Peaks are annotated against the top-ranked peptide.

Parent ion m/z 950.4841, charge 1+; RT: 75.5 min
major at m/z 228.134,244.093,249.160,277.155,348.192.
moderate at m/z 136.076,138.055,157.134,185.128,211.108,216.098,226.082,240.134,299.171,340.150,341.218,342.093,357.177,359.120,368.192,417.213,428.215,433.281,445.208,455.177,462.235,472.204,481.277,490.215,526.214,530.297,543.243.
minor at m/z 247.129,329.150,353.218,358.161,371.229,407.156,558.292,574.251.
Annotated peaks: [(247.129, "y2"), (490.215, "y4"), (277.155, "b2"), (348.192, "b3"), (358.161, "y3-H2O"), (472.204, "y4-H2O"), (558.292, "b5-NH3"), (249.160, "a2"), (157.134, "int IA-CO"), (185.128, "int IA"), (216.098, "int NE-CO"), (226.082, "int NE-H2O"), (228.134, "int LN"), (244.093, "int NE"), (299.171, "int ALN"), (357.177, "int LNE"), (359.120, "int NED"), (428.215, "int ALNE"), (136.076, "imm Y")]
Rank 1: YIALNEDL
Match probability: 0.45
Other possibilities: YLALNEDL, probability 0.45
I/L variants: identical fragment masses.
Precursor neutral mass: 949.477 Da

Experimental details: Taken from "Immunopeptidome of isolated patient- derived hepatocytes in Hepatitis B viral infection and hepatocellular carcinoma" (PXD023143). Sampled organism(s): Homo sapiens. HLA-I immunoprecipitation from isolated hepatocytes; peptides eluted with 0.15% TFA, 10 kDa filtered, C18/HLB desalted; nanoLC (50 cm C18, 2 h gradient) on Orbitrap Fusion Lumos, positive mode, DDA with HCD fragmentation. The sample: extract: HLA-I bound peptides (immunoprecipitation). The spectra come from peptides that were not subjected to protease digestion. These are HCD spectra acquired on Orbitrap Fusion Lumos.